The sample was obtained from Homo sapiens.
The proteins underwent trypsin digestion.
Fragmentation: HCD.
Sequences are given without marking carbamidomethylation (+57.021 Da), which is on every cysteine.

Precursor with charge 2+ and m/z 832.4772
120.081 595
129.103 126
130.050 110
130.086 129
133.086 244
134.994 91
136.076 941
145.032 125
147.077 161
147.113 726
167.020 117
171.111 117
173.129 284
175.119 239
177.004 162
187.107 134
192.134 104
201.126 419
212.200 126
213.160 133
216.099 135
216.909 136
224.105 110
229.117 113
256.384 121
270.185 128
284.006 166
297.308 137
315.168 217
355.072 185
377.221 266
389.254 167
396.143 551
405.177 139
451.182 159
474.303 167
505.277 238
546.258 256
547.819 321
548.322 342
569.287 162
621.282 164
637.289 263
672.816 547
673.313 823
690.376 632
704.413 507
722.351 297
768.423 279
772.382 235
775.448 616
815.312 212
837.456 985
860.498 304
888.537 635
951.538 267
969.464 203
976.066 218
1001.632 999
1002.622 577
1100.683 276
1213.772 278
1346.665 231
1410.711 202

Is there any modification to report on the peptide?
None to report.

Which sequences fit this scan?
ETGYLVLIAVMLVSR
Estimated probability: 99%

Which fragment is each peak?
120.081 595 n/a
129.103 126 n/a
130.050 110 n/a
130.086 129 n/a
133.086 244 n/a
134.994 91 n/a
136.076 941 imm. Y
145.032 125 n/a
147.077 161 n/a
147.113 726 n/a
167.020 117 n/a
171.111 117 n/a
173.129 284 n/a
175.119 239 y1
177.004 162 n/a
187.107 134 n/a
192.134 104 n/a
201.126 419 n/a
212.200 126 n/a
213.160 133 n/a
216.099 135 n/a
216.909 136 n/a
224.105 110 n/a
229.117 113 n/a
256.384 121 n/a
270.185 128 n/a
284.006 166 n/a
297.308 137 n/a
315.168 217 n/a
355.072 185 n/a
377.221 266 n/a
389.254 167 n/a
396.143 551 n/a
405.177 139 n/a
451.182 159 b4
474.303 167 y4
505.277 238 n/a
546.258 256 b5-H2O
547.819 321 n/a
548.322 342 n/a
569.287 162 n/a
621.282 164 n/a
637.289 263 n/a
672.816 547 n/a
673.313 823 n/a
690.376 632 n/a
704.413 507 y6
722.351 297 n/a
768.423 279 n/a
772.382 235 n/a
775.448 616 y7
815.312 212 n/a
837.456 985 n/a
860.498 304 n/a
888.537 635 y8
951.538 267 n/a
969.464 203 n/a
976.066 218 n/a
1001.632 999 n/a
1002.622 577 n/a
1100.683 276 y10
1213.772 278 y11
1346.665 231 n/a
1410.711 202 n/a